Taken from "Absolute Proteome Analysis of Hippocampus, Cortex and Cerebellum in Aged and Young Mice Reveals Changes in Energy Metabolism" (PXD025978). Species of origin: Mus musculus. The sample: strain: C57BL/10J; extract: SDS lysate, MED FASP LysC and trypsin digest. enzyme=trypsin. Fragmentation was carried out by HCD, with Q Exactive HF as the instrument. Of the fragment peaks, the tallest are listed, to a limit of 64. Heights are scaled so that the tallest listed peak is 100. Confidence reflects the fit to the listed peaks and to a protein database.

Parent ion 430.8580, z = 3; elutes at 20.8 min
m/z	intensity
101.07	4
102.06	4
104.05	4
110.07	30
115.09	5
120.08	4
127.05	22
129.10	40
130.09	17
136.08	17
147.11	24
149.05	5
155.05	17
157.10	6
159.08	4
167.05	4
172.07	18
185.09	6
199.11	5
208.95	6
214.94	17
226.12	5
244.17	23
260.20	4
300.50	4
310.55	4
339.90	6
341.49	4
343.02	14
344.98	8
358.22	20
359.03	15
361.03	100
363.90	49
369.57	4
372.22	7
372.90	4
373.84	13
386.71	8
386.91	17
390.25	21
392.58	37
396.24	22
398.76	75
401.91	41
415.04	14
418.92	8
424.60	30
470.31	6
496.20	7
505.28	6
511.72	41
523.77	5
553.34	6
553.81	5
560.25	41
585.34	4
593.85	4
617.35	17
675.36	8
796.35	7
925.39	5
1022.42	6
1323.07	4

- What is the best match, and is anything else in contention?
  GNPPECGMDSRK
How sure: 99%

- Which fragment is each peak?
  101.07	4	unknown
102.06	4	imm E
104.05	4	imm M
110.07	30	unknown
115.09	5	unknown
120.08	4	unknown
127.05	22	unknown
129.10	40	y1-H2O
130.09	17	y1-NH3
136.08	17	unknown
147.11	24	y1
149.05	5	unknown
155.05	17	b2-NH3
157.10	6	unknown
159.08	4	unknown
167.05	4	unknown
172.07	18	b2
185.09	6	unknown
199.11	5	unknown
208.95	6	unknown
214.94	17	unknown
226.12	5	unknown
244.17	23	unknown
260.20	4	unknown
300.50	4	unknown
310.55	4	unknown
339.90	6	unknown
341.49	4	y9+++
343.02	14	unknown
344.98	8	unknown
358.22	20	unknown
359.03	15	unknown
361.03	100	unknown
363.90	49	unknown
369.57	4	unknown
372.22	7	unknown
372.90	4	unknown
373.84	13	y10+++
386.71	8	unknown
386.91	17	unknown
390.25	21	y3
392.58	37	unknown
396.24	22	unknown
398.76	75	unknown
401.91	41	unknown
415.04	14	unknown
418.92	8	unknown
424.60	30	unknown
470.31	6	unknown
496.20	7	unknown
505.28	6	y4
511.72	41	y9++
523.77	5	unknown
553.34	6	unknown
553.81	5	unknown
560.25	41	y10++
585.34	4	unknown
593.85	4	unknown
617.35	17	unknown
675.36	8	unknown
796.35	7	y7
925.39	5	y8
1022.42	6	unknown
1323.07	4	unknown